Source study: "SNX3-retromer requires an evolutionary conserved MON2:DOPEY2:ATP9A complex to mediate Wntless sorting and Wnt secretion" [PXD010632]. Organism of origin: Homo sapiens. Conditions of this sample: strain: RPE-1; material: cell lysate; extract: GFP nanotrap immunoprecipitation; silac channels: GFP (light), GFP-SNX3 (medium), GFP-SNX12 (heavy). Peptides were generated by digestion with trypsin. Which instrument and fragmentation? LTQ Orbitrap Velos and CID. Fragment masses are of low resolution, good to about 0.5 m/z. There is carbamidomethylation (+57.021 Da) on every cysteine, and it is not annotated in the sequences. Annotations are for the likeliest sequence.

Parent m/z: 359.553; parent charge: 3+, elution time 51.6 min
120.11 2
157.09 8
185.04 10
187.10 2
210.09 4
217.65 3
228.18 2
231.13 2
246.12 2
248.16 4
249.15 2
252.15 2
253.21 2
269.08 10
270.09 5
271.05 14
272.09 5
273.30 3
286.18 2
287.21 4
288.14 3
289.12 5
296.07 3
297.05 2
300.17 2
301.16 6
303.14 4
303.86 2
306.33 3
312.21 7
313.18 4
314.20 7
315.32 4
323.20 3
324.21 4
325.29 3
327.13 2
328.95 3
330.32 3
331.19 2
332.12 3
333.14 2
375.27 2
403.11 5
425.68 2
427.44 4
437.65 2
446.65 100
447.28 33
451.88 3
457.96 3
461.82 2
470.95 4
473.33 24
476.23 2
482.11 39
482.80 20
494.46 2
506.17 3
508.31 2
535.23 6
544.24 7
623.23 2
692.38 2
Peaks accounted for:
692.38: y5
269.08: y6+++
482.11: y8++
473.33: y8-H2O++
157.09: a2
185.04: y1 or b2
446.65: y7++ or b8++
Peptide matches:
1. LASLEELK(+8)R(+10) | fairly high, 95%
Formula: C34[13C]12H83N7[15N]6O15 | Bonds covered: 3 of 8 | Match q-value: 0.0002 | From protein: Desmoplakin (DSP, P15924) | Precursor neutral mass: 1075.637 Da